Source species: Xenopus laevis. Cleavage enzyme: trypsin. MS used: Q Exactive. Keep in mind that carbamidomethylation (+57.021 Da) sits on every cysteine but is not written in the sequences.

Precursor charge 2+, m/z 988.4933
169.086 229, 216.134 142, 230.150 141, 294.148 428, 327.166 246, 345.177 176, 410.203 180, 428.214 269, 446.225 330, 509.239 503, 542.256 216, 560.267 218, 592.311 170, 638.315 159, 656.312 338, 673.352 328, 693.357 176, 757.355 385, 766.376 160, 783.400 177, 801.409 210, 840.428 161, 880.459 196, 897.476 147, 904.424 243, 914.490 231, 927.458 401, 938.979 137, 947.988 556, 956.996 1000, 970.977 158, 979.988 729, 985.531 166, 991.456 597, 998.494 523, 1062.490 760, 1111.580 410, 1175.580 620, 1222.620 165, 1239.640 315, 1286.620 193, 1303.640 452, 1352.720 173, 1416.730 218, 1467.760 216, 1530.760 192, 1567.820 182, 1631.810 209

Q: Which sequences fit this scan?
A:
#1 ESKTNLQLASFTFSQM(ox)K	almost certain, 99%

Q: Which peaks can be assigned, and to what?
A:
1062.490	y9+
979.988	precursor-NH3++
1175.580	y10+
991.456	y8+
998.494	y9-CH4SO+
509.239	y4+
1303.640	y11+
294.148	y2+
1111.580	y10-CH4SO+
927.458	y8-CH4SO+
757.355	y6+
656.312	y5+
446.225	b4+
673.352	b6+
1239.640	y11-CH4SO+
428.214	b4-H2O+
327.166	b3-H2O+
904.424	y7+
914.490	b8+
560.267	b5+
1416.730	y12+
542.256	b5-H2O+
1467.760	b13+
801.409	b7+
1631.810	y14+
880.459	y15++
1286.620	y11-NH3+
1530.760	y13+
1567.820	y14-CH4SO+
783.400	b7-H2O+
345.177	b3+
693.357	y6-CH4SO+
1352.720	y12-CH4SO+
592.311	y5-CH4SO+
985.531	b9+
840.428	y7-CH4SO+
897.476	b8-NH3+
216.134	int. SK
230.150	y2-CH4SO+

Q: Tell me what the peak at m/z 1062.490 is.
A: m/z 1062.490 is identified as y9+, representing the last 9 residues (ASFTFSQMK), charge 1+.

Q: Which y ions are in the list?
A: y2, y4, y5, y6, y7, y8, y9, y10, y11, y12, y13, y14 and y15.

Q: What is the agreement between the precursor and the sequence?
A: The error is 0.0 ppm relative to the theoretical m/z of 988.4933.